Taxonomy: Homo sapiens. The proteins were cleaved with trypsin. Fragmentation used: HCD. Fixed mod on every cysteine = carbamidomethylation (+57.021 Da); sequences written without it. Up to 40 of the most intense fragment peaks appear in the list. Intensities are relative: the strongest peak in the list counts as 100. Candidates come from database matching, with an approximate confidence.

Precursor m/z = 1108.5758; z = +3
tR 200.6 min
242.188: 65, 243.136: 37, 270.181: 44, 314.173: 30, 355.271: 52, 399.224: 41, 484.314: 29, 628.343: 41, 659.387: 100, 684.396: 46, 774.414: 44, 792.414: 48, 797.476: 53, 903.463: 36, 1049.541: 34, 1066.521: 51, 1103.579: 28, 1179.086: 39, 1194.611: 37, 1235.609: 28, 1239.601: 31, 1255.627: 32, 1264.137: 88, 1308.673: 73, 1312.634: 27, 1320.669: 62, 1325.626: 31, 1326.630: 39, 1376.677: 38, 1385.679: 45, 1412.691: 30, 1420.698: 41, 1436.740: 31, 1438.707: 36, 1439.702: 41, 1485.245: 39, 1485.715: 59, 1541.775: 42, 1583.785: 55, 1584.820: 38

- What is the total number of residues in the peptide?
  The peptide has 28 residues.

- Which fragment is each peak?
  659.387 y5, 774.414 y6 +D, 903.463 y7 +E, 1066.521 y8 +Y, 1194.611 y9 +K, 1308.673 y10 +N, 1436.740 y11 +K, 792.414 y12²⁺ +F, 1235.609 y20²⁺, 1264.137 y21²⁺ +G, 1320.669 y22²⁺ +L, 1420.698 y24²⁺ +AE, 1485.245 y25²⁺ +E, 1541.775 y26²⁺ +L, 242.188 b2 +LK, 355.271 b3 +L, 484.314 b4 +E, 684.396 b6 +AE, 797.476 b7 +L, 1255.627 y21-NH3²⁺, 1376.677 y23-NH3²⁺, 243.136 LE internal, 270.181 GLV internal, 314.173 LEA internal, 399.224 GLVE internal

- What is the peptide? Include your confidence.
  1. LKLEAELGNMQGLVEDFKNKYEDEINKR (0.99)

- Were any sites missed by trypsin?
  4, located after K2, K18, K20 and K27.

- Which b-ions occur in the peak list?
  b2, b3, b4, b6 and b7.